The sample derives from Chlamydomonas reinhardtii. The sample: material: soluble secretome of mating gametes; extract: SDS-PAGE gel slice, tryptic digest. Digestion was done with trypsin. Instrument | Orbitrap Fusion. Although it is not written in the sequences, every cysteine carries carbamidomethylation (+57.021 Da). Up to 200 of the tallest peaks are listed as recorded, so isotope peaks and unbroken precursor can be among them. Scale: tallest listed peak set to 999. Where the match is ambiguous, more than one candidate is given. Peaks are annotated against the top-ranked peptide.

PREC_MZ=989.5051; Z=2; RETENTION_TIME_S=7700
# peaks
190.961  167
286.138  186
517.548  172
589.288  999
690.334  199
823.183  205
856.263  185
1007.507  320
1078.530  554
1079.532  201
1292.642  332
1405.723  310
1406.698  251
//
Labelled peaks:
* 589.288 = y5
* 690.334 = y6 +T
* 1007.507 = y9 +GFL
* 1078.530 = y10 +A
* 1292.642 = y12 +DV
* 1405.723 = y13 +I
* 286.138 = b3 +GEV
* 1079.532 = y10 isotope
Sequences that fit:
* GEVTSVIDVAGFLTPSEEK (probable)
PTMs: none; Chemical formula: C87H140N20O32; Mass error: +0.7 ppm; Explained intensity: 76%; Bonds covered: 7 of 18; Order not shown by the fragments: G1-V3, T4-V6, D8-V9, G11-L13, P15-K19